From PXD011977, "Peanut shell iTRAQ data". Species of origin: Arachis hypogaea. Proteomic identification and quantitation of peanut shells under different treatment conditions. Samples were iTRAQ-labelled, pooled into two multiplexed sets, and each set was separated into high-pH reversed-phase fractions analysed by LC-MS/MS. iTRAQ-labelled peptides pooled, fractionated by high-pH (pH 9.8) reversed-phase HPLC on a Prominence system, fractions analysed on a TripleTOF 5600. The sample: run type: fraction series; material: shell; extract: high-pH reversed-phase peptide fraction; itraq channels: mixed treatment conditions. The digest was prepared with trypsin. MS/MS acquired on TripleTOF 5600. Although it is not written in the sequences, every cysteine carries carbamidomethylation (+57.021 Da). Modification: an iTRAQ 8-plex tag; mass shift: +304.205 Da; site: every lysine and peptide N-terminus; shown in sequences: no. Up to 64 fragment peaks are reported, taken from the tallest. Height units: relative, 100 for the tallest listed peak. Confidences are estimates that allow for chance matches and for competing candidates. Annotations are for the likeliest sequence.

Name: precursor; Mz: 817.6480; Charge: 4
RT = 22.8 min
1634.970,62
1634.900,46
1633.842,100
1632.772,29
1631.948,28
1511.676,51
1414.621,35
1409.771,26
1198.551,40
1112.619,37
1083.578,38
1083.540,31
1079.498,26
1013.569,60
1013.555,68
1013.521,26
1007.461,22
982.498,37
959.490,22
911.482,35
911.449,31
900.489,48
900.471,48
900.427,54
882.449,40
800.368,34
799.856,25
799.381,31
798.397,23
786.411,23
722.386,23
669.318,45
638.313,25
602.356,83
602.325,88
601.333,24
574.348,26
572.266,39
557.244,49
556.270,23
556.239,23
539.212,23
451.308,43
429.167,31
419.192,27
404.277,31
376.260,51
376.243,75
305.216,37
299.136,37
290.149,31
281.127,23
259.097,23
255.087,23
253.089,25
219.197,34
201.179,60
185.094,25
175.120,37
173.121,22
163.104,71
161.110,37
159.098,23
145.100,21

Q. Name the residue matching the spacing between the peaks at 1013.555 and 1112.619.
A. With a residue mass of 99.068, valine (V) matches the gap of 99.064.

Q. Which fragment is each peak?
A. 175.12 -> y1+, 290.15 -> y2+, 419.19 -> y3+, 556.24 -> y4+, 669.32 -> y5+, 911.45 -> y7+, 982.50 -> y8+, 1083.54 -> y9+, 1198.55 -> y10+, 1414.62 -> y12+, 1511.68 -> y13+, 799.86 -> y14++, 376.24 -> b1+, 602.36 -> b3+, 786.41 -> b5+, 900.47 -> b6+, 1013.56 -> b7+, 1112.62 -> b8+, 539.21 -> y4-NH3+, 882.45 -> b6-H2O+, 574.35 -> a3+, 638.31 -> PEPSNL internal

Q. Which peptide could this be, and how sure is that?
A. APEPSNLVGSGNEISPTDDTAIEIHEDR [0.99]

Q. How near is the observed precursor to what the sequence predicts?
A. Referenced to the computed m/z of 817.6534, the error is -6.6 ppm.

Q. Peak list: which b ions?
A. b1, b3, b5, b6, b7 and b8.